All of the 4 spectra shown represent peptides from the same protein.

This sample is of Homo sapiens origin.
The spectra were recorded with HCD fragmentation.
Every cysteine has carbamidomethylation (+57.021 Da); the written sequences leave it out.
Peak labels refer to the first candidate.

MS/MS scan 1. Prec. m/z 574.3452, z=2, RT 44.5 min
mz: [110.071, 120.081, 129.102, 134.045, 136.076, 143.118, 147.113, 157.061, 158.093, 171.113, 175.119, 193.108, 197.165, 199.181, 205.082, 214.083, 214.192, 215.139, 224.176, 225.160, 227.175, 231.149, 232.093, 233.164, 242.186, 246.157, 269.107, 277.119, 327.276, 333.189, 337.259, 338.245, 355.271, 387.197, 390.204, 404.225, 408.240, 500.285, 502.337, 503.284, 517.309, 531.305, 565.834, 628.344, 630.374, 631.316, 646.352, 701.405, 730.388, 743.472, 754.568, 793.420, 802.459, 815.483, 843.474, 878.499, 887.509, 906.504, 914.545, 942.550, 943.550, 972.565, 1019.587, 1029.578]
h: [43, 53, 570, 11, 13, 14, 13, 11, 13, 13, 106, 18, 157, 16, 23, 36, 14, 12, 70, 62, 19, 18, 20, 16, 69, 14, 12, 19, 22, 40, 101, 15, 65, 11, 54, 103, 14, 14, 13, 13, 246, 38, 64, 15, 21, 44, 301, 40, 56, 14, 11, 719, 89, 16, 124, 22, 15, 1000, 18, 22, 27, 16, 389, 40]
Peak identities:
175.119 y1 +R
246.157 y2 +A
333.189 y3 +S
404.225 y4 +A
517.309 y5 +I
646.352 y6 +E
793.420 y7 +F
906.504 y8 +L
1019.587 y9 +L
242.186 b2 +KL
355.271 b3 +L
502.337 b4 +F
158.093 y1-NH3
387.197 y4-NH3
500.285 y5-NH3
628.344 y6-H2O
224.176 b2-H2O
225.160 b2-NH3
337.259 b3-H2O
338.245 b3-NH3
214.192 a2
327.276 a3
565.834 prec-NH3++
199.181 internal LL-CO
227.175 internal LL
277.119 internal FE
390.204 internal LFE
503.284 internal LLFE
120.081 imm(F)
Ranking:
* KLLFEIASAR: confident, 99%

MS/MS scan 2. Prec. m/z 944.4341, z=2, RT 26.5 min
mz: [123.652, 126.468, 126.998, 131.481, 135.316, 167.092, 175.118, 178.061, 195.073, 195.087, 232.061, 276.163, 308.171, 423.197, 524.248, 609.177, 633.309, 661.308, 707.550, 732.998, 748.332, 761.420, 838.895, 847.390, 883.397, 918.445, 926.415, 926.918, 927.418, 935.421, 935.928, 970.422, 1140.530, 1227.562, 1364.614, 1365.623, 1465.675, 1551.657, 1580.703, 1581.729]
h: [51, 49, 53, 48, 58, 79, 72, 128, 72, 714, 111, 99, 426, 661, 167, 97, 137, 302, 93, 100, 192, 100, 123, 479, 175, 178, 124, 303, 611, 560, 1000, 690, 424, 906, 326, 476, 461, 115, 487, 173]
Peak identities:
175.118 y1 +R
276.163 y2 +T
883.397 y8
970.422 y9 +S
1140.530 y11 +GL
1227.562 y12 +S
1364.614 y13 +H
1465.675 y14 +T
1580.703 y15 +D
847.390 y16++ +L
195.087 b2 +GH
308.171 b3 +L
423.197 b4 +D
524.248 b5 +T
661.308 b6 +H
748.332 b7 +S
918.445 b9 +GL
838.895 y16-NH3++
167.092 a2
633.309 a6
935.421 prec-H2O++
935.928 prec-NH3++
1365.623 y13 isotope
Ranking:
* GHLDTHSGLSSNSSMTTR: confident, 99%

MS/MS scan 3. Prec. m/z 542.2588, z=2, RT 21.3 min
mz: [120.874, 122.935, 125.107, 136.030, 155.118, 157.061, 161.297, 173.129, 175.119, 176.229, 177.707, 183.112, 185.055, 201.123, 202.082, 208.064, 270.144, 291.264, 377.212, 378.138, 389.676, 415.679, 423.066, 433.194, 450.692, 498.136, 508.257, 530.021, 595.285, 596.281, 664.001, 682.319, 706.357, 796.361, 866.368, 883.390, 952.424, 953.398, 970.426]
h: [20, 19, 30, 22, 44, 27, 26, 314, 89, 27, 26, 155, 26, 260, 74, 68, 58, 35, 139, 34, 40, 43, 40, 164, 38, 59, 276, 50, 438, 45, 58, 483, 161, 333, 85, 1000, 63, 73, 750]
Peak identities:
175.119 y1 +R
377.212 y3 +TT
508.257 y4 +M
595.285 y5 +S
682.319 y6 +S
796.361 y7 +N
883.390 y8 +S
970.426 y9 +S
201.123 b2 +LS
389.676 y7-H2O++
866.368 y8-NH3
433.194 y8-H2O++
952.424 y9-H2O
953.398 y9-NH3
183.112 b2-H2O
270.144 b3-H2O
173.129 a2
202.082 internal SN
Ranking:
* LSSNSSMTTR: confident, 99%

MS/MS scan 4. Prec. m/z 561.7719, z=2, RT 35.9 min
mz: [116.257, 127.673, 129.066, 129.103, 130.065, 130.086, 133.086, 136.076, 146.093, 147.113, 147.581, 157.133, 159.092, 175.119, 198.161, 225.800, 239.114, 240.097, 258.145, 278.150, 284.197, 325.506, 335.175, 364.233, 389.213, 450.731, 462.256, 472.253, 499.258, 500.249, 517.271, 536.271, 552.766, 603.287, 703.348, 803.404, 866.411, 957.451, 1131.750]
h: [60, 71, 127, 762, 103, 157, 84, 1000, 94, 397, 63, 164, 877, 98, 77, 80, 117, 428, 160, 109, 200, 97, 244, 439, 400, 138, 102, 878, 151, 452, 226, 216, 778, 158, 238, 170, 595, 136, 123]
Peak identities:
147.113 y1 +K
389.213 y3 +NQ
517.271 y4 +Q
703.348 y5 +W
866.411 y6 +Y
129.103 y1-H2O
130.086 y1-NH3
258.145 y2-NH3
499.258 y4-H2O
500.249 y4-NH3
239.114 b2-H2O
240.097 b2-NH3
552.766 prec-H2O++
136.076 imm(Y)
159.092 imm(W)
Ranking:
* QQYWQNQK: confident, 99%

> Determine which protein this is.
Sorting nexin-20 (SNX20, Q7Z614).

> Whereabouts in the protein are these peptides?
GHLDTHSGLSSNSSMTTR (41-58), LSSNSSMTTR (49-58), QQYWQNQK (61-68), KLLFEIASAR (75-84).

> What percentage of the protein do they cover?
They cover 11% of the protein, 36 of its 316 residues.